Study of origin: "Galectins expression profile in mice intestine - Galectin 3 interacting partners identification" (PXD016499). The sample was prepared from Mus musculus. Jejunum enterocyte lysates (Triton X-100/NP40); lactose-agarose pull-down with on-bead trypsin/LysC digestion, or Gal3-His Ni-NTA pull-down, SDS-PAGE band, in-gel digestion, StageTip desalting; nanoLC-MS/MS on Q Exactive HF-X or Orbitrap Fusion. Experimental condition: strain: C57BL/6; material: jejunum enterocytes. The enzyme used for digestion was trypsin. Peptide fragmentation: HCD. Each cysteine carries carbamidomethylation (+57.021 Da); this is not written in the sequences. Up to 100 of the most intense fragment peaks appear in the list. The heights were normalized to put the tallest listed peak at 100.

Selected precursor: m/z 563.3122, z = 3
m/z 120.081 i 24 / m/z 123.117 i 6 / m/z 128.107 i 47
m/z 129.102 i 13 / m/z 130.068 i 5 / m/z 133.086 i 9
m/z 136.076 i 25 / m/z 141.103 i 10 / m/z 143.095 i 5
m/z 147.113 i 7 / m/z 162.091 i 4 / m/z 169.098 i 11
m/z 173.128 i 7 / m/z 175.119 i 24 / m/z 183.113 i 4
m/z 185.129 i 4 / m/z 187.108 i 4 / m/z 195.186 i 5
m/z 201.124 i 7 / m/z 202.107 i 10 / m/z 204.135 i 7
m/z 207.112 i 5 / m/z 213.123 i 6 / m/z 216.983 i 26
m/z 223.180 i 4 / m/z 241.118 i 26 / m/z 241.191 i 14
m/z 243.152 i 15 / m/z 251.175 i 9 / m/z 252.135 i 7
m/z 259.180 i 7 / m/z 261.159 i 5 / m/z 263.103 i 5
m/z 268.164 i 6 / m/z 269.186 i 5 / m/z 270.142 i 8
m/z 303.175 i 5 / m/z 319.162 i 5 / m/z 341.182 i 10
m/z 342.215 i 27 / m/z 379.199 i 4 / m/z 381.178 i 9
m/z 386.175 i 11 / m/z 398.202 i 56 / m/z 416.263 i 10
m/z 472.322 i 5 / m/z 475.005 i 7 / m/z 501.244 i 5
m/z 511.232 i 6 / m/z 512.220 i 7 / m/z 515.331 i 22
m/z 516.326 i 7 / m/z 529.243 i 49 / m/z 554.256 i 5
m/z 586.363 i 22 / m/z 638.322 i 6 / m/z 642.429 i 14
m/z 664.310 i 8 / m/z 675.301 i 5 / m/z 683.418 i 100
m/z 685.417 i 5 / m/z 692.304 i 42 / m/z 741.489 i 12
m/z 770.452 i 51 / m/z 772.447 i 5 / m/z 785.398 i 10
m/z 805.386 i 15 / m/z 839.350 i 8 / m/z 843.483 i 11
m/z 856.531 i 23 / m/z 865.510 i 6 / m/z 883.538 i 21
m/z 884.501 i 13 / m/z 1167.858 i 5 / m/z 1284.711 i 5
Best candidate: [+42.0106]-INAGMYILSPAVLQR
Assignment confidence: very likely, 90%
PTMs: acetylation on the N-terminus; Theoretical neutral mass: 1686.9127 Da; Precursor mass error: +1.2 ppm; Intensity explained: 61%; Cleavages seen: 13 of 14; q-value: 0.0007; Neutral mass: 1686.915 Da; Order not fixed by the main ion series: I1-N2
Peak labels: [(683.418, "y6"), (398.202, "b4"), (770.452, "y7"), (529.243, "b5"), (128.107, "a1"), (692.304, "b6"), (342.215, "y6^2"), (136.076, "immonium Y"), (175.119, "y1"), (586.363, "y5"), (515.331, "y4"), (883.538, "y8"), (805.386, "b7"), (169.098, "int(PA)"), (416.263, "y3"), (141.103, "int(PA-28)"), (341.182, "b3"), (381.178, "b4-17"), (664.310, "a6"), (270.142, "b2"), (173.128, "int(LS-28)"), (252.135, "b2-18"), (512.220, "b5-17"), (201.124, "int(LS)"), (865.510, "y8-18"), (268.164, "int(PAV)"), (511.232, "b5-18"), (501.244, "a5"), (303.175, "y2"), (183.113, "int(LS-18)")]